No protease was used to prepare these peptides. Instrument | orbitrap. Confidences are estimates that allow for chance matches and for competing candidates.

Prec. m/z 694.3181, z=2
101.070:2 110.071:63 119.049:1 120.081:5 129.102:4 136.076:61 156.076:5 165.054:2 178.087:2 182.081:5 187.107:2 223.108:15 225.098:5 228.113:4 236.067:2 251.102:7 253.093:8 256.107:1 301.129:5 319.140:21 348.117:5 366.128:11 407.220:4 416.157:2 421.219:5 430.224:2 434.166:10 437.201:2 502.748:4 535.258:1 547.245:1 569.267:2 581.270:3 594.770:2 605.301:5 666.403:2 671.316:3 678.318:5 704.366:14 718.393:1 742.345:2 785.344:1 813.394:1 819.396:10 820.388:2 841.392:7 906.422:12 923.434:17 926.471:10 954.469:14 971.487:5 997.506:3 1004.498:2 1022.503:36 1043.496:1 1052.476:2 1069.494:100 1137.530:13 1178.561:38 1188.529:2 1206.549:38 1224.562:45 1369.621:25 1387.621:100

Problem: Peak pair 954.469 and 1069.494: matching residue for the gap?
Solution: Difference 115.025, in line with aspartate (D) (residue mass 115.027).

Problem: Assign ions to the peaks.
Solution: 182.081: y1 +Y | 319.140: y2 +H | 434.166: y3 +D | 547.245: y4 +I | 923.434: y7 +GRY | 1022.503: y8 +V | 1137.530: y9 +D | 569.267: y9 2+ | 1224.562: y10 +S | 251.102: b2 +YS | 366.128: b3 +D | 678.318: b6 +VGR | 954.469: b8 +YI | 1069.494: b9 +D | 1206.549: b10 +H | 301.129: y2-H2O | 416.157: y3-H2O | 1004.498: y8-H2O | 502.748: y8-H2O 2+ | 348.117: b3-H2O | 594.770: b10-H2O 2+ | 223.108: a2 | 926.471: a8 | 1178.561: a10 | 1387.621: precursor | 225.098: internal DH-CO | 253.093: internal DH | 110.071: immonium H | 136.076: immonium Y

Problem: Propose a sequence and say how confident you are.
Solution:
- YSDVGRYIDHY (99%)

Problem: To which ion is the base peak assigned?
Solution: At m/z 1069.494 the ion is b9, which denotes the first 9 residues (YSDVGRYID), charge 1+.

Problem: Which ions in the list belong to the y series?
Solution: y1, y2, y3, y4, y7, y8, y9 and y10.

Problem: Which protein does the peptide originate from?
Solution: F-box only protein 3 (FBXO3, Q9UK99), residues 83 to 93.